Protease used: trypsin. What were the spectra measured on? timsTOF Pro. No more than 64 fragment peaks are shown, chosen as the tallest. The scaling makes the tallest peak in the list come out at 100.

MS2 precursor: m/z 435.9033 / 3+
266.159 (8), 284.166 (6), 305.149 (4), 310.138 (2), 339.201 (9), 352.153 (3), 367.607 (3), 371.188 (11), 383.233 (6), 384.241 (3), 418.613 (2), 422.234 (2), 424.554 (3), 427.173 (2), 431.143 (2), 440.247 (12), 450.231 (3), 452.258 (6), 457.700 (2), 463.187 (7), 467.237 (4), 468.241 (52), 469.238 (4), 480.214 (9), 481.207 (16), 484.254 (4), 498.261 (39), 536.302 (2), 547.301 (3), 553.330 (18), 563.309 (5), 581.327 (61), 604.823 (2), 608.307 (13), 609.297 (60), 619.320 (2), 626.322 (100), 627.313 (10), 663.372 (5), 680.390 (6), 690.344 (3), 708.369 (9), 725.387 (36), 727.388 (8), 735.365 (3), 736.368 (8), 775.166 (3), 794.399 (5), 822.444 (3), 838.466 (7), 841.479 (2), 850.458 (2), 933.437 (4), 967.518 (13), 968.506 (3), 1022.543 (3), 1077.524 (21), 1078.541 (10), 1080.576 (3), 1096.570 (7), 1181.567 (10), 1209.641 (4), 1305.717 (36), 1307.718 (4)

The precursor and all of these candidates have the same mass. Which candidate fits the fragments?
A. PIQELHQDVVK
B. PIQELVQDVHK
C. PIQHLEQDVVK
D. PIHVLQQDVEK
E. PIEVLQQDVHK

B: PIQELVQDVHK. Number of matched b and y ions: 6 for A, 11 for B, 2 for C, 0 for D and 5 for E.

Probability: 0.99
Identified fragments: y2 284.166 | y3 383.233 | y4 498.261 | y5 626.322 | y6 725.387 | y7 838.466 | y8 967.518 | y8^2 484.254 | y10^2 604.823 | b3 339.201 | b4 468.241 | b5 581.327 | b6 680.390 | b9 1022.543 | y2-H2O 266.159 | y5-H2O 608.307 | y5-NH3 609.297 | y5-NH3^2 305.149 | y6-NH3 708.369 | y9-NH3 1078.541 | b4-H2O 450.231 | b5-H2O 563.309 | b6-NH3 663.372 | a4 440.247 | a5 553.330 | internal-IQE 371.188 | internal-QDVH 480.214